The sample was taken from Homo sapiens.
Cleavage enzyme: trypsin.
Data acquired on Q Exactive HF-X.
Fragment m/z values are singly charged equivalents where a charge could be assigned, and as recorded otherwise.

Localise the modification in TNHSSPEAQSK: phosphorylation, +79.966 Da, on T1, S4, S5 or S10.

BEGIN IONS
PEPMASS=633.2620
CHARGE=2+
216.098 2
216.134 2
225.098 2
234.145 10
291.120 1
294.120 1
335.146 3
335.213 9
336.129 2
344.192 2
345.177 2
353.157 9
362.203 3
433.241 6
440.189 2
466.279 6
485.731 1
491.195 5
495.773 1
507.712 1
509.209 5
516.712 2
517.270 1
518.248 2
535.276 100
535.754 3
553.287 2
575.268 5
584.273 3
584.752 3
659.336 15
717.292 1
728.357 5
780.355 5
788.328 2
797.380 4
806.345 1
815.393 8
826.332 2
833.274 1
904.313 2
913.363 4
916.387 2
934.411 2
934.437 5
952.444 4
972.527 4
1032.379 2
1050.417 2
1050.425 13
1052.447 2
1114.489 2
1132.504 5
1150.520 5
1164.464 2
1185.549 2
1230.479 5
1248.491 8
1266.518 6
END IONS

The site is S5, and the peptide is written TNHSS[Phospho]PEAQSK. Take b4 at 440.189 and y7 at 826.332: this evidence fits S5 and not S4. There is a fit between b3 at 353.157, y8 at 913.363 and y9 at 1050.425 and S5, and none between b3 at 353.157, y8 at 913.363 and y9 at 1050.425 and T1. A modification at S5 accounts for y2 at 234.145, y4 at 433.241 and y6 at 659.336, whereas one at S10 does not.

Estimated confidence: high
Peak annotations: 234.145 y2, 362.203 y3, 433.241 y4, 659.336 y6, 826.332 y7, 913.363 y8, 1050.425 y9, 1164.464 y10, 216.098 b2, 353.157 b3, 440.189 b4, 904.313 b8, 1032.379 b9, 216.134 y2-H2O, 344.192 y3-H2O, 345.177 y3-NH3, 728.357 y7-H3PO4, 815.393 y8-H3PO4, 952.444 y9-H3PO4, 516.712 y9-H2O^2+, 335.146 b3-H2O, 336.129 b3-NH3, 509.209 b5-H3PO4, 806.345 b8-H3PO4, 584.273 precursor-H3PO4^2+